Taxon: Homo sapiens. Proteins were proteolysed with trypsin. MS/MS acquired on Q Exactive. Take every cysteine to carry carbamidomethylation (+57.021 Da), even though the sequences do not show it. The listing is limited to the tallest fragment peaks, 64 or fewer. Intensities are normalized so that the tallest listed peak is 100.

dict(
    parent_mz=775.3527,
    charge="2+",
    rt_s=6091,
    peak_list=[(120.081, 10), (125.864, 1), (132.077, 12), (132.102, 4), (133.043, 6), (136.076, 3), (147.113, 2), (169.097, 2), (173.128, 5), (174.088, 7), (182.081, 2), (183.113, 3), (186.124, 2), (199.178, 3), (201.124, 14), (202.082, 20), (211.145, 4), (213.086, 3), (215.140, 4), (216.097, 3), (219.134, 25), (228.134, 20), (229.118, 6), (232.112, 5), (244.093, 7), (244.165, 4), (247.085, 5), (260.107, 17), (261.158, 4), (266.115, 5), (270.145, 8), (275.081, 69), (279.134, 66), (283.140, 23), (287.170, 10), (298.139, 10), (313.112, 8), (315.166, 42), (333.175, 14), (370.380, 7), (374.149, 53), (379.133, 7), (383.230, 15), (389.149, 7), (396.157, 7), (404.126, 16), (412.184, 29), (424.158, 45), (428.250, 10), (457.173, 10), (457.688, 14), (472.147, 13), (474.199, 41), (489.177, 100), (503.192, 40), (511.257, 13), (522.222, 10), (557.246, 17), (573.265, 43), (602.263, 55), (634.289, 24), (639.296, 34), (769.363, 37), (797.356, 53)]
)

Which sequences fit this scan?
NCVDINECVLNSL (confidence 99%)

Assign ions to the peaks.
489.18 b4, 275.08 b2, 602.26 b5, 374.15 b3, 315.17 y3-H2O, 503.19 internal-NECV, 219.13 y2, 404.13 internal-NEC, 333.18 y3, 201.12 y2-H2O, 472.15 b4-NH3, 428.25 y4-H2O, 389.15 internal-ECV, 133.04 Imm-C(cam), 247.09 a2, 132.10 y1

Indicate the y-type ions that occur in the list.
y1, y2 and y3.

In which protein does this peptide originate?
Fibrillin-1 (FBN1, P35555), residues 762 to 774.